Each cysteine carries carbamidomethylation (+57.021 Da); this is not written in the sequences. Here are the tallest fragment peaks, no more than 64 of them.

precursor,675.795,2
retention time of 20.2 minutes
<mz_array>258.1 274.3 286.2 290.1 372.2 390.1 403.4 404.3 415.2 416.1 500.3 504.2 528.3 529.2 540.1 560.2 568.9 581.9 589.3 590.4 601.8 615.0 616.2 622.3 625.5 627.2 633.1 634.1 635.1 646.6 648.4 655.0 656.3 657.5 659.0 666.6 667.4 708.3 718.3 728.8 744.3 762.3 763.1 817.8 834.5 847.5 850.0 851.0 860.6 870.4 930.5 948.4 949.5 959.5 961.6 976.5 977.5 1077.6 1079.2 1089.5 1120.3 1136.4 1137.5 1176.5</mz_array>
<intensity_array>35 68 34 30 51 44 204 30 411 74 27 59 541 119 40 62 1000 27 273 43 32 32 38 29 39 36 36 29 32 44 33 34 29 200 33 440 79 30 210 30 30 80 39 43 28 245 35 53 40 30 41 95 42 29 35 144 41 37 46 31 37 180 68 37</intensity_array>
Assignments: 274.3 -> y2+ | 403.4 -> y3+ | 404.3 -> y3+ iso1 | 415.2 -> y7-H2O++ | 504.2 -> b4+ | 568.9 -> y9++ | 589.3 -> y5+ | 590.4 -> y5+ iso1 | 666.6 -> precursor-H2O++ | 718.3 -> y6+ | 744.3 -> b6-H2O+ | 762.3 -> b6+ | 763.1 -> b6+ iso1 | 847.5 -> y7+ | 930.5 -> b8-H2O+ | 948.4 -> b8+ | 949.5 -> b8+ iso1 | 959.5 -> y8-NH3+ | 976.5 -> y8+ | 977.5 -> y8+ iso1 | 1077.6 -> b9+ | 1136.4 -> y9+ | 1137.5 -> y9+ iso1 | 1176.5 -> b10+
Possible sequences:
* TLCEEEN(deam)AEVR [95%]
Modifications: deamidation on N7
Calculated monoisotopic mass: 1349.5769 Da
Bonds covered: 8 of 10
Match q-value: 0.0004
Measured neutral mass: 1349.575 Da
Order not fixed by the main ion series: T1-L2, N7-A8

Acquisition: Source organism: Eubacterium limosum. Enzyme used for proteolysis: trypsin. Acquisition instrument: Orbitrap Fusion. Low-resolution MS/MS; allow 0.5 m/z on fragment masses.